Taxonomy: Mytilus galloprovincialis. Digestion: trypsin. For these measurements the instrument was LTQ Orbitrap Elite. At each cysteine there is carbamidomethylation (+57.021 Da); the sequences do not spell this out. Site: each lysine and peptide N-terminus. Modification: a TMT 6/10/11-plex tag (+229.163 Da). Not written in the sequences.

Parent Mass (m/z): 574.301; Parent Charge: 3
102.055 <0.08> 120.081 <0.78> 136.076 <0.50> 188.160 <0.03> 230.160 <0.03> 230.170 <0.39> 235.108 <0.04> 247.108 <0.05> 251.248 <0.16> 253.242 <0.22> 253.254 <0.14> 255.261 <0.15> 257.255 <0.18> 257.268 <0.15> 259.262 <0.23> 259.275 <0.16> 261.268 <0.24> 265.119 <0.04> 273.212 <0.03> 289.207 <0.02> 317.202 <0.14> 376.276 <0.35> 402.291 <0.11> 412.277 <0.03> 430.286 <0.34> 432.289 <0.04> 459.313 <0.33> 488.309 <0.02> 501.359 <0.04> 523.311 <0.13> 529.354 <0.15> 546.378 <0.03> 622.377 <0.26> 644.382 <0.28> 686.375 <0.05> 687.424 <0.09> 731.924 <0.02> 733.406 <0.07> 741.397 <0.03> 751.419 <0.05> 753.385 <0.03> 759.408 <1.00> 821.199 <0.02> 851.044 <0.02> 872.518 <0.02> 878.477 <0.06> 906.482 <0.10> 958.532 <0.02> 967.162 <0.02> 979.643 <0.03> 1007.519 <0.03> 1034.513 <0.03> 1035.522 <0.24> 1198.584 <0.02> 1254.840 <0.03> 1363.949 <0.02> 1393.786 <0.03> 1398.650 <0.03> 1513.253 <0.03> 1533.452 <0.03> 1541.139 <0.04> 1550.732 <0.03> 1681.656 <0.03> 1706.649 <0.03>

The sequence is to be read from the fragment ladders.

The precursor ion at m/z 574.301 carries charge 3+, so its neutral mass is 1719.881 Da.

Starting from water plus a proton (19.018), the y series reads from the C-terminus:
y1 376.276: +357.258 = K(+229.16)
y2 523.311: +147.035 = M(+15.99)
y3 686.375: +163.064 = Y
Last y ion to whole peptide (MH+): 1034.51 = a stretch of undetermined residues

b fragments, read from the N-terminus, starting with one proton (1.007):
b1 317.202: +316.195 = S with the terminal +229.16
b2 430.286: +113.084 = L/I
b3 529.354: +99.068 = V
b4 644.382: +115.028 = D
b5 759.408: +115.026 = D
b6 906.482: +147.074 = F
b7 1035.522: +129.040 = E
b8 1198.584: +163.062 = Y
Gap from the last b ion to MH+ - H2O: 504.29 = perhaps K(+229.16) + M(+15.99) (order unknown)

The peptide in the match is SIVDDFEYM(+15.99)K, at 1719.880 Da by calculation. Caveat: nothing in these steps tells L from I.

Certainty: 99%
Peaks accounted for:
- Imm-E, 102.055
- Imm-F, 120.081
- Imm-Y, 136.076
- intact tag, 230.170
- a1, 289.207
- b1, 317.202
- y1, 376.276
- a2, 402.291
- b2-H2O, 412.277
- b2, 430.286
- y2-CH4SO, 459.313
- a3, 501.359
- y2, 523.311
- b3, 529.354
- y3-CH4SO, 622.377
- b4, 644.382
- y3, 686.375
- b5-H2O, 741.397
- y4-CH4SO, 751.419
- b5, 759.408
- a6, 878.477
- b6, 906.482
- a7, 1007.519
- b7, 1035.522
- b8, 1198.584